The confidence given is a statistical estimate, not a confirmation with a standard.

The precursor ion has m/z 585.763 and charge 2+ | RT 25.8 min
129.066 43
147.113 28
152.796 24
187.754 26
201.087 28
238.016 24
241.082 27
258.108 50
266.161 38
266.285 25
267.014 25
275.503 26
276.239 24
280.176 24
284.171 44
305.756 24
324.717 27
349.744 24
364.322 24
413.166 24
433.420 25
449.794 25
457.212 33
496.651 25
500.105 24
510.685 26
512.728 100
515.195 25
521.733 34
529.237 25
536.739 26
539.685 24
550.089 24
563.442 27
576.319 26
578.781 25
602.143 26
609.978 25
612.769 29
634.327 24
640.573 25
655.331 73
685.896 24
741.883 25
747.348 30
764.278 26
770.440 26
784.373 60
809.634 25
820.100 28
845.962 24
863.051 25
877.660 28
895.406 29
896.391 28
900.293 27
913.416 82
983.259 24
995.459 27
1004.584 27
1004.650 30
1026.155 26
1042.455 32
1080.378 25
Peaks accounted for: 129.07 b2, 147.11 y1, 258.11 b3, 266.16 y2-H2O, 284.17 y2, 457.21 y7^2, 512.73 y8-H2O^2, 521.73 y8^2, 655.33 y5, 784.37 y6, 895.41 y7-H2O, 896.39 y7-NH3, 913.42 y7, 1042.46 y8
Sequences that fit: {"GAEEEANWHK": "99%"}
PTMs: none | Elemental formula: C50H71N15O18 | Calculated mass: 1169.5102 Da | Bond coverage: 6 of 9 | Protein match: transketolase (CHLRE_02g080200v5, A8IAN1) | Protein positions: 355-364 | Organism: Chlamydomonas reinhardtii | Precursor neutral mass: 1169.511 Da | Residues the ladder does not order: G1-A2, A6-W8

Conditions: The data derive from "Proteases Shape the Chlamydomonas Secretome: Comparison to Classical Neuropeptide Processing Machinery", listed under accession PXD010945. Material from Chlamydomonas reinhardtii was analysed. Conditions of this sample: material: soluble secretome of mating gametes; extract: SDS-PAGE gel slice, tryptic digest. The protease used was trypsin. Analysis was carried out on Orbitrap Fusion.